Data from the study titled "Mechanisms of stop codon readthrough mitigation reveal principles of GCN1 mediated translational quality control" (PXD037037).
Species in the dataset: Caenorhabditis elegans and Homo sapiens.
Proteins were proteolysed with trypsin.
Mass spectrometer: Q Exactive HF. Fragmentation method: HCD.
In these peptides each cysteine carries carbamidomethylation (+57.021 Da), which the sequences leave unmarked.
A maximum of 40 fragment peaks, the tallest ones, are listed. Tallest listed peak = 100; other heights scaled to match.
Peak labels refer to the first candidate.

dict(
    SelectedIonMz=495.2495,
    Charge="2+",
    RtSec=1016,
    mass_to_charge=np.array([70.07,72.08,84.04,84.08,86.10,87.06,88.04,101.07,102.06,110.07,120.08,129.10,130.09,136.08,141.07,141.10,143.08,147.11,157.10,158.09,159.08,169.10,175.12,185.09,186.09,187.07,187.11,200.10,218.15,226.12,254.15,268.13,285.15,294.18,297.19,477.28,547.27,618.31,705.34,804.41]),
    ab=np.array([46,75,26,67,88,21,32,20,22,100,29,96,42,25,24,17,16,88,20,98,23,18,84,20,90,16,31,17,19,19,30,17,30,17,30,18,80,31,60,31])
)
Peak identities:
y1 +K: 147.11
y5: 547.27
y6 +A: 618.31
y7 +S: 705.34
y8 +V: 804.41
b2 +NA: 186.09
b3 +V: 285.15
y1-H2O: 129.10
y1-NH3: 130.09
b3-NH3: 268.13
a1: 87.06
a2: 158.09
int SA-H2O: 141.07
int AP-CO: 141.10
int PS-CO: 157.10
int SA: 159.08
int AP: 169.10
int PS: 185.09
int VS: 187.11
immonium P: 70.07
immonium V: 72.08
immonium E-H2O: 84.04
immonium K-NH3: 84.08
immonium E: 102.06
Proposed peptides:
- NAVSAPSSEK (confident, 99%)
Elemental formula: C40H68N12O17 | Monoisotopic mass: 988.4825 Da | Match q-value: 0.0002 | Protein: Uncharacterized protein (CELE_T09B4.5, O02155) | Species: Caenorhabditis elegans | Residues whose order the peaks leave open: N1-A2, P6-E9